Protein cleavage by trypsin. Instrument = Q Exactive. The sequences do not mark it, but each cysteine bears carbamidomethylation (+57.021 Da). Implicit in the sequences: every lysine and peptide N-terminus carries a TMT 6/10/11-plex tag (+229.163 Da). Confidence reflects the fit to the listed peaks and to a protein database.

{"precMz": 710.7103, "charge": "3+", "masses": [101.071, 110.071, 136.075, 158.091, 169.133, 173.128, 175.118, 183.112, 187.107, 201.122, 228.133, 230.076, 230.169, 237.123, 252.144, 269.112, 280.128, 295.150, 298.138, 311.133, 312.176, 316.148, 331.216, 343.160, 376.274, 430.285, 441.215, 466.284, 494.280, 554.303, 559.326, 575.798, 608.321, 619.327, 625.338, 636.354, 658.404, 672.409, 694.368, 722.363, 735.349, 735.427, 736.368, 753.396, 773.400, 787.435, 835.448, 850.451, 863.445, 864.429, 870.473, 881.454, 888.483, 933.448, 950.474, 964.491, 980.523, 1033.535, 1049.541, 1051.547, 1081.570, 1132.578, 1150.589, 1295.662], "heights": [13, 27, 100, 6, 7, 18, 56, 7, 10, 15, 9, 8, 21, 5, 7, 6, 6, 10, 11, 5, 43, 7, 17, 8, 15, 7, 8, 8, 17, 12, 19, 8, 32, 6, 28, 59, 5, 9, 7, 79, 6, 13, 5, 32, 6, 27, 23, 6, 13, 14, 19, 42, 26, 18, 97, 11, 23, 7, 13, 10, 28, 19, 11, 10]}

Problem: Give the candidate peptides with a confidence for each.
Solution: TYNNLDVTVQQALEHR
Est. probability: 99%
Could also be: nothing close

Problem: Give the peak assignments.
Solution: 175.12 is y1, 312.18 is y2, 441.22 is y3, 554.30 is y4, 625.34 is y5, 753.40 is y6, 881.45 is y7, 980.52 is y8, 1081.57 is y9, 1295.66 is y11, 331.22 is b1, 494.28 is b2, 608.32 is b3, 722.36 is b4, 835.45 is b5, 950.47 is b6, 1049.54 is b7, 1150.59 is b8, 158.09 is y1-NH3, 295.15 is y2-NH3, 736.37 is y6-NH3, 863.45 is y7-H2O, 864.43 is y7-NH3, 933.45 is b6-NH3, 1132.58 is b8-H2O, 466.28 is a2, 694.37 is a4, 173.13 is internal-VT-CO, 183.11 is internal-VT-H2O, 201.12 is internal-VT, 228.13 is internal-NL, 298.14 is internal-DVT-H2O, 316.15 is internal-DVT, 343.16 is internal-NLD, 101.07 is immonium Q, 110.07 is immonium H, 136.08 is immonium Y, 230.17 is intact tag

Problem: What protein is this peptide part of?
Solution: CBS domain-containing protein (NEMVEDRAFT_v1g163878, A7RXK5), residues 396 to 411.

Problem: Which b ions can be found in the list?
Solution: b1, b2, b3, b4, b5, b6, b7 and b8.

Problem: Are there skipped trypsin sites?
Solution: Missed sites: 0.

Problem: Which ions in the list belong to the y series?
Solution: y1, y2, y3, y4, y5, y6, y7, y8, y9 and y11.